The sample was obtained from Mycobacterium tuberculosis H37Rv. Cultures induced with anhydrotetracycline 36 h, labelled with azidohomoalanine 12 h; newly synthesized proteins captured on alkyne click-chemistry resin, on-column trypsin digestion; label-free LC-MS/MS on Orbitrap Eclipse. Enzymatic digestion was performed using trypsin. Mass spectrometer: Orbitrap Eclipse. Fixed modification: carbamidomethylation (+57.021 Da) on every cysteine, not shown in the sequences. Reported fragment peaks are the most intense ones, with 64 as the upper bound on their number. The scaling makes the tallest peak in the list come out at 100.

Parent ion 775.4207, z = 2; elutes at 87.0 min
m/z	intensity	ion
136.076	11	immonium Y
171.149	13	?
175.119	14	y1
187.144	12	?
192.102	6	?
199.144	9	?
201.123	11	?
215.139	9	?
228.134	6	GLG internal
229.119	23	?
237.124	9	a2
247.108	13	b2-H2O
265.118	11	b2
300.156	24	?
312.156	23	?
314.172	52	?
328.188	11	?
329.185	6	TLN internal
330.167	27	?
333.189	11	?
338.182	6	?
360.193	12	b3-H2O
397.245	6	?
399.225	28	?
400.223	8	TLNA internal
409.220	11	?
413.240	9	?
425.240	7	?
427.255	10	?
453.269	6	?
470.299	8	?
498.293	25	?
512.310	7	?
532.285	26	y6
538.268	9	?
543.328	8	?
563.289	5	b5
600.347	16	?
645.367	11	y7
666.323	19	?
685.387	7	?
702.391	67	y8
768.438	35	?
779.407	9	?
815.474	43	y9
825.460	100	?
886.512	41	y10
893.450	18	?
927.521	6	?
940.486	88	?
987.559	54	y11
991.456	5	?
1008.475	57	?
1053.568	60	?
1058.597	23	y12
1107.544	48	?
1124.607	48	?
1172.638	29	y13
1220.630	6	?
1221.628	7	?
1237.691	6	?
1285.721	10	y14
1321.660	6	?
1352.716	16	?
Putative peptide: YTLNATALGLGGAATR (confident)
Modifications: none | Elemental formula: C67H112N20O22 | Calculated monoisotopic mass: 1548.8260 Da | Error: +0.5 ppm | Bond coverage: 10 of 15 | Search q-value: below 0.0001 | From protein: L,D-transpeptidase 2 (ldtB, I6Y9J2) | Position in protein: 124-139 | Protein's organism: Mycobacterium tuberculosis | Neutral mass: 1548.827 Da | Stretches of unproven order: Y1-T2, G11-T15
Probable co-eluting peptide: VVDLAIDGPAGPIGTR (2+), giving 199.144: b2; 314.172: b3; 333.189: y3; 427.255: b4; 498.293: b5; 543.328: y5; 600.347: y6; 768.438: y8; 825.460: y9; 940.486: y10; 1053.568: y11; 1124.607: y12; 1237.691: y13; 1352.716: y14